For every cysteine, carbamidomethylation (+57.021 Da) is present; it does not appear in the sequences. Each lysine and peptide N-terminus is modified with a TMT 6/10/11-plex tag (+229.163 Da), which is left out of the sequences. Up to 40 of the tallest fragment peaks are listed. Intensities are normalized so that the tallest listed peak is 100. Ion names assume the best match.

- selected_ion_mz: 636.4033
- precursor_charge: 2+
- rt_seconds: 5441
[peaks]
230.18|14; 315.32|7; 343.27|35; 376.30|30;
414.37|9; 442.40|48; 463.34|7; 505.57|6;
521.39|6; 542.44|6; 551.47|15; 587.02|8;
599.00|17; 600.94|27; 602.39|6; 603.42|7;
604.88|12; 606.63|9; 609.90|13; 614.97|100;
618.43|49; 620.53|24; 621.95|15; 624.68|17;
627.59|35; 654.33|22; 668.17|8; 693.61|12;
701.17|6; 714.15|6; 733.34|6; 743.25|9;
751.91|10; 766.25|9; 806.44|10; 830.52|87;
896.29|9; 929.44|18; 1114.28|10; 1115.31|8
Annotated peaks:
y1 376.30
y3 618.43
y4 733.34
y5 830.52
y6 929.44
b1 343.27
b2 442.40
b4 654.33
b3-18 521.39
a1 315.32
a2 414.37
precursor-18^2 627.59
Sequences that fit:
- LVPDLEK | 80%
- IVPDIEK | 20%
These differ only by I and L, which have the same mass.
Observed mass: 1270.792 Da

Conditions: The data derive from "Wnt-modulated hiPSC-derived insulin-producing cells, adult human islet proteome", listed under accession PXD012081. The sample analysed here came from Homo sapiens. Sample details: run type: fraction series; material: hiPSC-derived pancreatic endocrine cells and adult pancreatic islets (mixed in TMT pool); extract: basic pH reversed-phase peptide fraction. Protein digestion was performed with trypsin. For these measurements the instrument was Orbitrap Fusion and fragmentation was done by CID. Fragment m/z values are accurate only to about 0.5.